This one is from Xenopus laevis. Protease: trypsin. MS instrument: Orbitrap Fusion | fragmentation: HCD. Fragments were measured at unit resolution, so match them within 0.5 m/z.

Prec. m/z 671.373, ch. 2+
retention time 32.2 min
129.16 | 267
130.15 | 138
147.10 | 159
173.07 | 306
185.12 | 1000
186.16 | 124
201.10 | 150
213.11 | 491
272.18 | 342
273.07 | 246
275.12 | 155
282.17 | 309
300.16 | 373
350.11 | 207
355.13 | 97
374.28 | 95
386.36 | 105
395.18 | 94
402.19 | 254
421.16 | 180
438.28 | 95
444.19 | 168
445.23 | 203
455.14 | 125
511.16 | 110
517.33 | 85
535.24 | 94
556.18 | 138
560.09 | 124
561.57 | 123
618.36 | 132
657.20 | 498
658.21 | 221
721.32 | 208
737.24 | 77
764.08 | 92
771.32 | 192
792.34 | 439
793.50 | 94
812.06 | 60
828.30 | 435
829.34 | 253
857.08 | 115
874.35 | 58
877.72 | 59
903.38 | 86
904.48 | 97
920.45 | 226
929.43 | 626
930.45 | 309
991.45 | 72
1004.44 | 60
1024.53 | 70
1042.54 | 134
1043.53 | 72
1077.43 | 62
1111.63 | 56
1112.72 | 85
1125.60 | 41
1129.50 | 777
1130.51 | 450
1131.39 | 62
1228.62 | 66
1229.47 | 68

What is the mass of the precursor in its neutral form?
1340.731 Da, where the mass equals 2 times (m/z − 1.00728).

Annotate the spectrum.
mz,ion
147.10,y1 +K
275.12,y2 +Q
374.28,y3 +V
445.23,y4 +A
657.20,y6 +PD
771.32,y7 +N
386.36,y7 2+
828.30,y8 +G
929.43,y9 +T
1042.54,y10 +L
1129.50,y11 +S
1228.62,y12 +V
213.11,b2 +IV
300.16,b3 +S
1024.53,y10-H2O
1111.63,y11-H2O
282.17,b3-H2O
395.18,b4-H2O
185.12,a2
272.18,a3
658.21,y6 iso1
829.34,y8 iso1
930.45,y9 iso1
1043.53,y10 iso1
1130.51,y11 iso1

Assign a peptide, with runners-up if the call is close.
#1 IVSLTGNPDAVQK - 0.99

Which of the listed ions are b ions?
b2 and b3.

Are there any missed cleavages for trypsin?
No.